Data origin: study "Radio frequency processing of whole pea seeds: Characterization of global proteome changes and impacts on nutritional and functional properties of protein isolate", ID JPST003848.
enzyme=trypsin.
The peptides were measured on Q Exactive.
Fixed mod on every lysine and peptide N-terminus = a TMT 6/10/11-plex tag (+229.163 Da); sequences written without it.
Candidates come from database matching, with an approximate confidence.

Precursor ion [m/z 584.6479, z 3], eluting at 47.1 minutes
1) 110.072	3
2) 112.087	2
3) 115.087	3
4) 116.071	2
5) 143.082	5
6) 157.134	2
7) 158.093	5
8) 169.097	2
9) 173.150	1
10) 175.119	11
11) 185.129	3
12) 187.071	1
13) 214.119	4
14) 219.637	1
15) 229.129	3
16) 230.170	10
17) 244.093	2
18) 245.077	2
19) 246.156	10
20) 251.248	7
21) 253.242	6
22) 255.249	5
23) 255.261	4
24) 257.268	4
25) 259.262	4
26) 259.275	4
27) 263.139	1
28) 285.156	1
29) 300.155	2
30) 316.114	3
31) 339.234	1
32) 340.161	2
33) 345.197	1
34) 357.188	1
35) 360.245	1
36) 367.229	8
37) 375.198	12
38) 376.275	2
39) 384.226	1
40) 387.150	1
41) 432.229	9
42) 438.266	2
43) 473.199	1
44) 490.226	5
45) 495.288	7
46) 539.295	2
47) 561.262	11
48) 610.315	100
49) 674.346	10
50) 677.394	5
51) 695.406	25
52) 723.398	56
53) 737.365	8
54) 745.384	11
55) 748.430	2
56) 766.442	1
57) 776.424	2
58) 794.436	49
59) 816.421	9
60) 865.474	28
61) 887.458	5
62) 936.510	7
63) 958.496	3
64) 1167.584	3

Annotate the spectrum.
y1 +R = 175.119; y2 +A = 246.156; y3 +E = 375.198; y4 +D = 490.226; y5 +A = 561.262; y6 +L = 674.346; y7 +A = 745.384; y8 +A = 816.421; y9 +A = 887.458; y10 +A = 958.496; b1 +H = 367.229; b2 +A = 438.266; b2²⁺ = 219.637; b3 +G = 495.288; b4 +D = 610.315; b5 +L = 723.398; b6 +A = 794.436; b7 +A = 865.474; b8 +A = 936.510; y1-NH3 = 158.093; y2-NH3 = 229.129; y3-H2O = 357.188; y4-NH3 = 473.199; b6-H2O = 776.424; a1 = 339.234; a5 = 695.406; a6 = 766.442; internal AA-CO = 115.087; internal AA = 143.082; internal LA-CO = 157.134; internal LA = 185.129; internal AD = 187.071; internal AAA = 214.119; internal AGD = 244.093; internal DE = 245.077; internal AAAA = 285.156; internal DLA = 300.155; internal ADE = 316.114; internal ADEA = 387.150; immonium H = 110.072; immonium R-NH3 = 112.087; intact tag = 230.170

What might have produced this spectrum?
* HAGDLAAAAALADEAR [confident]